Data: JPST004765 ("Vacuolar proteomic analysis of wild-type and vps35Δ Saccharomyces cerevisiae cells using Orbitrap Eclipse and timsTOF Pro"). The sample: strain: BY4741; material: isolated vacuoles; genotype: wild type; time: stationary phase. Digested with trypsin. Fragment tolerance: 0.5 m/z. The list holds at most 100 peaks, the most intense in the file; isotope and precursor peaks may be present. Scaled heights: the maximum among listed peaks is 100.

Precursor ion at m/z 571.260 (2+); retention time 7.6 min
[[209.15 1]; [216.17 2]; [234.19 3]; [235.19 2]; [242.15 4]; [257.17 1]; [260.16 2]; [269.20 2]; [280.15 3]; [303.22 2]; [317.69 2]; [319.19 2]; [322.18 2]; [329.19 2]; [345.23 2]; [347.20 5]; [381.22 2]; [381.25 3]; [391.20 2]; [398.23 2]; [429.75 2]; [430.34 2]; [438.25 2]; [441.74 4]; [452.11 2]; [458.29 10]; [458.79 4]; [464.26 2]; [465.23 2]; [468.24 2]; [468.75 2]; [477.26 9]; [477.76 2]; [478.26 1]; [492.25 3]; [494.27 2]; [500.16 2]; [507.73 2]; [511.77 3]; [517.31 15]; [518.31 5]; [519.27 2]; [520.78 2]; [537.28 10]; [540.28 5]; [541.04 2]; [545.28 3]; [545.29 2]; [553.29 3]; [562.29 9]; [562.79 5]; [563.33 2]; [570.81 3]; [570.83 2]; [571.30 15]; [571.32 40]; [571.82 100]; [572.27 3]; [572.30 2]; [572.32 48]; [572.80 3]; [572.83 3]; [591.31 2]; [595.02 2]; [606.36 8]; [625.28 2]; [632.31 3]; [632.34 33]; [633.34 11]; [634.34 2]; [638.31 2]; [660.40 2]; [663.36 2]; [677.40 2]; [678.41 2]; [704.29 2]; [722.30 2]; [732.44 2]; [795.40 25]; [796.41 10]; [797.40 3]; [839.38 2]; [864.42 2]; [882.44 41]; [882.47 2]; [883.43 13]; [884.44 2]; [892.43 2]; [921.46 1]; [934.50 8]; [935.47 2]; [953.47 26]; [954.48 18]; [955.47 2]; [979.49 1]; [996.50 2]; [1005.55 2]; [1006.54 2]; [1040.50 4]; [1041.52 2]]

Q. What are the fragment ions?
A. y2 +QR at 303.22; y4 +DV at 517.31; y5 +D at 632.34; y6 +Y at 795.40; y7 +S at 882.44; y7²⁺ at 441.74; y8 +A at 953.47; y8²⁺ at 477.26; y9 +S at 1040.50; b3 +TSA at 260.16; b4 +S at 347.20; b6 +YD at 625.28; b8 +DV at 839.38; y7-H2O at 864.42; y9-H2O²⁺ at 511.77; b3-H2O at 242.15; b4-H2O at 329.19; b5-H2O at 492.25; b7-H2O at 722.30; a4 at 319.19; prec-H2O²⁺ at 562.29; y4 iso1 at 518.31; y5 iso1 at 633.34; y6 iso1 at 796.41; y8 iso1 at 954.48; y9 iso1 at 1041.52

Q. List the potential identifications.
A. TSASYDDVQR (high)

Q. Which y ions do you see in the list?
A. y2, y4, y5, y6, y7, y8 and y9.

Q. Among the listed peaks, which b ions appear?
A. b3, b4, b6 and b8.

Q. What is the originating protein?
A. Vacuole transporter chaperone complex subunit 5 (VTC5, P38966), residues 737 to 746.